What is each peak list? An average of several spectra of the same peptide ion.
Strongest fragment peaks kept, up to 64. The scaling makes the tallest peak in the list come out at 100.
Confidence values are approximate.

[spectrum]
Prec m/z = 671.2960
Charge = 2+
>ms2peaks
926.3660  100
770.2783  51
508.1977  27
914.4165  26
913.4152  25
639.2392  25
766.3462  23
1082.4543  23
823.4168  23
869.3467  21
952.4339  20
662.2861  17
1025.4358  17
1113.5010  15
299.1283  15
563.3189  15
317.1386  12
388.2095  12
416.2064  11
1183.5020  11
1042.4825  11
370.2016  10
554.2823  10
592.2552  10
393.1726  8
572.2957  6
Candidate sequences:
1. SATGVGVMMN(deam)DMK - 99%
Calculated mass: 1340.5774 Da
Bond coverage: 9 of 12
Protein: Alcohol dehydrogenase class-3 (FDH, P93629)
Residues: 120-132
Protein's organism: Zea mays
Residues the ladder does not order: S1-A2, D11-K13
Peak assignments: 299.1283 is b4-H2O, 317.1386 is b4, 388.2095 is a5, 393.1726 is y3, 416.2064 is b5, 508.1977 is y4, 554.2823 is b7-H2O, 572.2957 is b7, 592.2552 is y11²⁺, 639.2392 is y5, 662.2861 is p-H2O²⁺, 770.2783 is y6, 869.3467 is y7, 926.3660 is y8, 1025.4358 is y9, 1082.4543 is y10, 1183.5020 is y11

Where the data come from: Organism: Zea mays. The fragmentation method was CID.